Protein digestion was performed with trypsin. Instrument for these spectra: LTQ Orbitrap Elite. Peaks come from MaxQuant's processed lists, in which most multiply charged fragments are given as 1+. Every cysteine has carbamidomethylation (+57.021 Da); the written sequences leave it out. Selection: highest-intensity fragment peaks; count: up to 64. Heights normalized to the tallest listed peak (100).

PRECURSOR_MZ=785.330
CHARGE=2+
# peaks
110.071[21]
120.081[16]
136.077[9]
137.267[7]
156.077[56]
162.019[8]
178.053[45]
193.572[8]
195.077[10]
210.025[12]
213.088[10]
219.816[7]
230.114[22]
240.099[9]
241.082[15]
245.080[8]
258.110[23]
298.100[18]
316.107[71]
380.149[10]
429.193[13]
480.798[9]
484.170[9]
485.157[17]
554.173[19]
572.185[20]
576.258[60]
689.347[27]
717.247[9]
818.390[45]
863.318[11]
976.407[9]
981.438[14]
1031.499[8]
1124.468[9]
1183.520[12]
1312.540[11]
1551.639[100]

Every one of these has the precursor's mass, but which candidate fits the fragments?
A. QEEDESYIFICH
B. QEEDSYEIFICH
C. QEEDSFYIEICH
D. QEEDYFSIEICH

B, which is QEEDSYEIFICH. Matched b and y ion counts: 8 for A, 10 for B, 7 for C and 6 for D.

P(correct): 99%
What each peak is: 156.077 -> y1, 316.107 -> y2, 429.193 -> y3, 576.258 -> y4, 689.347 -> y5, 818.390 -> y6, 981.438 -> y7, 1183.520 -> y9, 1312.540 -> y10, 258.110 -> b2, 298.100 -> y2-H2O, 240.099 -> b2-H2O, 241.082 -> b2-NH3, 484.170 -> b4-H2O, 485.157 -> b4-NH3, 572.185 -> b5-NH3, 863.318 -> b7-H2O, 976.407 -> b8-H2O, 230.114 -> a2, 110.071 -> immonium H, 120.081 -> immonium F, 136.077 -> immonium Y